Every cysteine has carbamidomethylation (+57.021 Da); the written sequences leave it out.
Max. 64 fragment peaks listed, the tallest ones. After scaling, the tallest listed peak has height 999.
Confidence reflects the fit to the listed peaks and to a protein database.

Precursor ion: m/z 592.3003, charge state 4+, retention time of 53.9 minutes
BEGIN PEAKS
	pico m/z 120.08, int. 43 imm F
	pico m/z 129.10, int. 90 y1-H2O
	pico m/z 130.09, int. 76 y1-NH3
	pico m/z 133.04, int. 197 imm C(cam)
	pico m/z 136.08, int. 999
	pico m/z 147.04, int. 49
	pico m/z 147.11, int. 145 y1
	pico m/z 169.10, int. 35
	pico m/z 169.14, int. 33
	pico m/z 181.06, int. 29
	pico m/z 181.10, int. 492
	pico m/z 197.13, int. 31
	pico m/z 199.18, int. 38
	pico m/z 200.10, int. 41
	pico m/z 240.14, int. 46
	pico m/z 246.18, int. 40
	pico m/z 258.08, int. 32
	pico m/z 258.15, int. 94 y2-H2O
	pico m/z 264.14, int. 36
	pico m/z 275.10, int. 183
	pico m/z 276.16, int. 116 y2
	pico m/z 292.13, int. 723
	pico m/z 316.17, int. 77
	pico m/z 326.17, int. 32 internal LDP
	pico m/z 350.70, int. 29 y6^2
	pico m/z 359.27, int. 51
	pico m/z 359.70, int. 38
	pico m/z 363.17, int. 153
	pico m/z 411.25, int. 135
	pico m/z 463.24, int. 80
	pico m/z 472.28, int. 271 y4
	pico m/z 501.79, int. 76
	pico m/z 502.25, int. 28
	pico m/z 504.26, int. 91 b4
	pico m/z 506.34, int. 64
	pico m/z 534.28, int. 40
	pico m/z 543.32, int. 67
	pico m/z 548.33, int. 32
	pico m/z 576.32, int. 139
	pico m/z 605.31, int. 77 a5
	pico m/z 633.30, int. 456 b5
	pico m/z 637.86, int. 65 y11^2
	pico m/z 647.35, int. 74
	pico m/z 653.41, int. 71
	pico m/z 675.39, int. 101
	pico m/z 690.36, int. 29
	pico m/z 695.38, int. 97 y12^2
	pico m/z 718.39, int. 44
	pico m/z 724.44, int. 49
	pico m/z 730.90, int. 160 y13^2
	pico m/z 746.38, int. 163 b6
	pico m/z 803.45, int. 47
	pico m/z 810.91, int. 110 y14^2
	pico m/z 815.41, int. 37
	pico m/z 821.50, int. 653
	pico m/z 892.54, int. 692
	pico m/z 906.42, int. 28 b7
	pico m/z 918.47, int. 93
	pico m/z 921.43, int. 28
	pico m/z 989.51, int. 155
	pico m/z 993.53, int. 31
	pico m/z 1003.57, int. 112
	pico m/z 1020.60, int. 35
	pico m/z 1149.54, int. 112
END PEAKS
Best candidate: ARFEELCADLFRGTLDPVEK
Conf.: very high
PTMs: only the fixed ones
Monoisotopic mass: 2365.1736 Da
Mass error: -0.6 ppm
Explained intensity: 28%
Bond coverage: 10 of 19
Order not shown by the fragments: A1-E4, L10-T14, L15-D16, P17-V18

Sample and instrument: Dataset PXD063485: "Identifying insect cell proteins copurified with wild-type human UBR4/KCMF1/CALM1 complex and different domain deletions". Source organism: Trichoplusia ni. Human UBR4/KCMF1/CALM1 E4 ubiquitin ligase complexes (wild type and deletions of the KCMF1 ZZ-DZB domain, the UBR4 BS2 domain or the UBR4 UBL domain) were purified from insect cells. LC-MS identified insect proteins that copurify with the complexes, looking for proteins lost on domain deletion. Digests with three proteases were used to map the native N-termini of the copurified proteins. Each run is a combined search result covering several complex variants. The sample: strain: High Five cells; material: purified recombinant human UBR4/KCMF1/CALM1 complex with copurified insect proteins; extract: HisTrap affinity and size-exclusion purification. The proteins underwent trypsin digestion. MS/MS on Orbitrap Exploris 480, fragmentation by HCD.